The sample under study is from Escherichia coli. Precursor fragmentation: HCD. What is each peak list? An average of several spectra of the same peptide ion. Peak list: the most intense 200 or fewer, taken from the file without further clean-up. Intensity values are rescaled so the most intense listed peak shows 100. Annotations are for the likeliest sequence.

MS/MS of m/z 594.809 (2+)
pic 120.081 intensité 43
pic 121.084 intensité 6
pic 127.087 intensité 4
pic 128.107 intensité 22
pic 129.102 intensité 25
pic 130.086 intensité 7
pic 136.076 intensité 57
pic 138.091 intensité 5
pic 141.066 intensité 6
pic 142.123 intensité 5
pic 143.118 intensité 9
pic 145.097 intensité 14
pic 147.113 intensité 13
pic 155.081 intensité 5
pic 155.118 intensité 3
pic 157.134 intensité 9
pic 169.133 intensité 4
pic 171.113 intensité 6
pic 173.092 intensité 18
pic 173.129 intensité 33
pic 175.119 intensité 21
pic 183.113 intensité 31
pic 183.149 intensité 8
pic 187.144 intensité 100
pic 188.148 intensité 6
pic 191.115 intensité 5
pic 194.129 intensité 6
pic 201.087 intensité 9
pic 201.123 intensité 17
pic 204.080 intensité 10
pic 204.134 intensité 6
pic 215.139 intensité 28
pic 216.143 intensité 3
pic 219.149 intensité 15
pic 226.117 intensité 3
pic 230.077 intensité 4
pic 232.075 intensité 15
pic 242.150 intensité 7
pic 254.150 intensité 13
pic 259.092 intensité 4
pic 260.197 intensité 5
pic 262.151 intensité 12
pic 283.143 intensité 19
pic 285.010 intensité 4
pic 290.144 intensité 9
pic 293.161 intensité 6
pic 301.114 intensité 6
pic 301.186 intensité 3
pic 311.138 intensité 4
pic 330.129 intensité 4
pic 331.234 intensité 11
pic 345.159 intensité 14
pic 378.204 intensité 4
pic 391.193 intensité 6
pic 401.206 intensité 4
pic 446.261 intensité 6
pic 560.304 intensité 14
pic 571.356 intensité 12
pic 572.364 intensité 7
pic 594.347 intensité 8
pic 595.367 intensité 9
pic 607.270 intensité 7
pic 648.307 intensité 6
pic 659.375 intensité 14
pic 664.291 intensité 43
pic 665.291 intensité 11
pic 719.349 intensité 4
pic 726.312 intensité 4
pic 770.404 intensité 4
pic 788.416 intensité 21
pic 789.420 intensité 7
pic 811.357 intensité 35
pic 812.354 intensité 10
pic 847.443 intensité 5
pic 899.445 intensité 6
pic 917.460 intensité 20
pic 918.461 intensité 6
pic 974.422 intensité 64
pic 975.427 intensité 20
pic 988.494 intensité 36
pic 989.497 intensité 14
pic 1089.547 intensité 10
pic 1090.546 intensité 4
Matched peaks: 147.113 is y1 | 260.197 is y2 | 331.234 is y3 | 446.261 is y4 | 560.304 is y5 | 659.375 is y6 | 788.416 is y7 | 917.460 is y8 | 988.494 is y9 | 1089.547 is y10 | 201.123 is b2 | 401.206 is b4 | 129.102 is y1-H2O | 130.086 is y1-NH3 | 770.404 is y7-H2O | 899.445 is y8-H2O | 183.113 is b2-H2O | 254.150 is b3-H2O | 173.129 is a2 | 301.114 is int. NN(+0.98)A | 330.129 is int. AEE | 789.420 is y7+i | 918.461 is y8+i | 989.497 is y9+i | 1090.546 is y10+i
Putative peptide: VTAEEVNN(+0.98)ALK
Conf.: 95%
Calculated monoisotopic mass: 1187.6034 Da | Matched intensity: 29% | Order not fixed by the main ion series: none